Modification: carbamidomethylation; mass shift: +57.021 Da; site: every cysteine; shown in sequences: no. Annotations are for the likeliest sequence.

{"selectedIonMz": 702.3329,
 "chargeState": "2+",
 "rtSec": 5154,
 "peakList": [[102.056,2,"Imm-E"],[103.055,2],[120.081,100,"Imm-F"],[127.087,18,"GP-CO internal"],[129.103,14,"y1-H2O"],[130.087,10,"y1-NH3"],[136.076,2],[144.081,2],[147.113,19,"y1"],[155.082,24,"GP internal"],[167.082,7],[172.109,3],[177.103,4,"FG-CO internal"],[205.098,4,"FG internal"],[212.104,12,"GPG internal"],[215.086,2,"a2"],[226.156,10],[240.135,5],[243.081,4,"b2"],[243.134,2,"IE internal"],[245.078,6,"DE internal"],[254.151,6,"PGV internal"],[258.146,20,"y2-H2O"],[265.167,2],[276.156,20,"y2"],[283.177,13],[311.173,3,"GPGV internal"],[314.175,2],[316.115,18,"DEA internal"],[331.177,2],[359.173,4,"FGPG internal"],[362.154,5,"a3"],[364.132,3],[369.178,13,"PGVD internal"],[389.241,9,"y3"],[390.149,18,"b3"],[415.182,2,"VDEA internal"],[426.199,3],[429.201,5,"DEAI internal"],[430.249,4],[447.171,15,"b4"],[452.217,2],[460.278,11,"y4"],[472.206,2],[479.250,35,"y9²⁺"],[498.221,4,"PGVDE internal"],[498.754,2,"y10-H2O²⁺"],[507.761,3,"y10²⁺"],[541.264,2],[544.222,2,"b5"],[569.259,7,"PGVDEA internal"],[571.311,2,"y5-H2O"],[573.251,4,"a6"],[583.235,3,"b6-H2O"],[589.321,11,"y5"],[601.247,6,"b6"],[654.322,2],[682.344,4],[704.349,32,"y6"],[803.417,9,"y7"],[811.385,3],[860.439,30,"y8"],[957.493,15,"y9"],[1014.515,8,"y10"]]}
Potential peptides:
- (pyro)-QMFGPGVDEAIEK | confident
Precursor mass error: +5.3 ppm | Intensity explained: 88% | Organism: Kuenenia stuttgartiensis | Residues whose order the peaks leave open: Q1-M2

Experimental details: Species in the dataset: Candidatus Kuenenia stuttgartensis and Candidatus Brocadia sapporoensis. Recorded for this sample: material: enrichment culture biomass. Cleaved with trypsin. The mass spectrometer used was Q Exactive, with HCD as the fragmentation method.